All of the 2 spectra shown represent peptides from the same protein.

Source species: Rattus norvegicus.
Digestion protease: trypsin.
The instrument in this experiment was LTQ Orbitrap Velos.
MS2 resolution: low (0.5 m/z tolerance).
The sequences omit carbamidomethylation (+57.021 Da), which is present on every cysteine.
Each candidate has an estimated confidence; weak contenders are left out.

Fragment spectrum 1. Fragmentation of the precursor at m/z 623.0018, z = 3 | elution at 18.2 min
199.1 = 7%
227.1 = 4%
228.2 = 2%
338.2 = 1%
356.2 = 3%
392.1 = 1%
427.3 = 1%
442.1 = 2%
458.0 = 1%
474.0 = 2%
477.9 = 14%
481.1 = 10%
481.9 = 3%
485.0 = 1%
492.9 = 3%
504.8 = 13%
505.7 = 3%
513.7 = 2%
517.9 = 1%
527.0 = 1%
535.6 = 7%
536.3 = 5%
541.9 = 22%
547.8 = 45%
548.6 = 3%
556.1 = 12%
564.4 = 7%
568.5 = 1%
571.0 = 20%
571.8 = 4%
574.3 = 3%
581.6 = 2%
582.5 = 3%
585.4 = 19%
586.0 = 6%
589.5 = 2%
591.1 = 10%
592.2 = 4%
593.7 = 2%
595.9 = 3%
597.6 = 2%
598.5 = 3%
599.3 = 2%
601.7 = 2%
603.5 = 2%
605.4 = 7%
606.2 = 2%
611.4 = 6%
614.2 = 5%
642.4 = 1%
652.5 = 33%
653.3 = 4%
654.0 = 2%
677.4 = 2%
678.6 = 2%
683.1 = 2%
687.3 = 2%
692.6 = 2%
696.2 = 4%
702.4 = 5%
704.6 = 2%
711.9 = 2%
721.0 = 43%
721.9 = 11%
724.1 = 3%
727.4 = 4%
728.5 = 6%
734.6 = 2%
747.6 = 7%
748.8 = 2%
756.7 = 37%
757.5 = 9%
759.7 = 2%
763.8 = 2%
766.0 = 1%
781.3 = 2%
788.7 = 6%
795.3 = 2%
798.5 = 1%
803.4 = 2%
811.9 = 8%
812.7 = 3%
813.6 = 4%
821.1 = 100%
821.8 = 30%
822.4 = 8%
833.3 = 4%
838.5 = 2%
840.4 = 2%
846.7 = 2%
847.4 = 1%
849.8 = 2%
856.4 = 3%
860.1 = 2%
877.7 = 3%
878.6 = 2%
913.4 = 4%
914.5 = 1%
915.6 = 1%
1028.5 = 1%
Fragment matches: 574.3 is y_5, 913.4 is y_8, 571.0 is y_10 2+, 652.5 is y_11 2+, 721.0 is y_12 2+, 481.1 is y_12 3+, 756.7 is y_13 2+, 504.8 is y_13 3+, 821.1 is y_14 2+, 547.8 is y_14 3+, 877.7 is y_15 2+, 585.4 is y_15 3+, 227.1 is b_2, 564.4 is b_5, 727.4 is b_6, 477.9 is b_8 2+, 591.1 is b_10 2+, 199.1 is a_2, 914.5 is y_8 13C
ID: LLEAHYARPEIAEQAR (0.99)

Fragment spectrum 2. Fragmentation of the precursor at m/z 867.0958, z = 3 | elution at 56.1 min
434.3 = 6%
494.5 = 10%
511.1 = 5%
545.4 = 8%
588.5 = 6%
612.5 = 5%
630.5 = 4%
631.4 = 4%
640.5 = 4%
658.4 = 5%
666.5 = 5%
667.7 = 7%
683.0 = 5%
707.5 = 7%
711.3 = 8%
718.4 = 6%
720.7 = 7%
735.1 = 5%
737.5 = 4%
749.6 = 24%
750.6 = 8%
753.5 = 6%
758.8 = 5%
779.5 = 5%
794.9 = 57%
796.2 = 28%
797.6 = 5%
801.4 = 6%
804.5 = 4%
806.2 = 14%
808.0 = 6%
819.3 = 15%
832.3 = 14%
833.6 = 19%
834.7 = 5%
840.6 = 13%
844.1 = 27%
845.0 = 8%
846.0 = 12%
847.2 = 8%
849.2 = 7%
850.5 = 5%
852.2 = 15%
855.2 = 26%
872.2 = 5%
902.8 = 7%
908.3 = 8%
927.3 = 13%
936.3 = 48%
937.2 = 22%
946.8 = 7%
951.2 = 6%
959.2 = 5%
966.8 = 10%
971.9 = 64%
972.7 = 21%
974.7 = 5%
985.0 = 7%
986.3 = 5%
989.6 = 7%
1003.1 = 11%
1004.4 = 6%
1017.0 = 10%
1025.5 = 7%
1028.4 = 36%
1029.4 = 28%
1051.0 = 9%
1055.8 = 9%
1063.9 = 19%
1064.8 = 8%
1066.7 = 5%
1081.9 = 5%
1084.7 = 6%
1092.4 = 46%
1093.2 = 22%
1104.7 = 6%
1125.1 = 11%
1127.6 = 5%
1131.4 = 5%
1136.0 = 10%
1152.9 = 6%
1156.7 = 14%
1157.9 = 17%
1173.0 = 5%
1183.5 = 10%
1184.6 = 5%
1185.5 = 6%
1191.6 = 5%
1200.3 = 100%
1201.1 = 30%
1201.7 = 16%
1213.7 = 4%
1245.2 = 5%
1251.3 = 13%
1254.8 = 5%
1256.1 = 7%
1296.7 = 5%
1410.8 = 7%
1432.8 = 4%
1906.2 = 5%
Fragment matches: 666.5 is y_6, 753.5 is y_7, 1254.8 is y_11, 749.6 is y_14 2+, 806.2 is y_15 2+, 936.3 is y_17 2+, 971.9 is y_18 2+, 1028.4 is y_19 2+, 1063.9 is y_20 2+, 1092.4 is y_21 2+, 1156.7 is y_22 2+, 1200.3 is y_23 2+, 545.4 is b_6, 658.4 is b_7, 989.6 is b_10, 711.3 is b_8-H2O, 494.5 is y_4 or y_14-NH3 3+, 927.3 is y_17-H2O 2+ or y_17-NH3 2+
ID: VTSEGALAEMLGADLQM(ox)LSGDPHLK (0.98)

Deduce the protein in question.
Retinol-binding protein 3 (Rbp3, G3V8Q4).

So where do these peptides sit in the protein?
LLEAHYARPEIAEQAR (644-659), VTSEGALAEMLGADLQMLSGDPHLK (973-997).

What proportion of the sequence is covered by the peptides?
41 of 1234 residues (3%).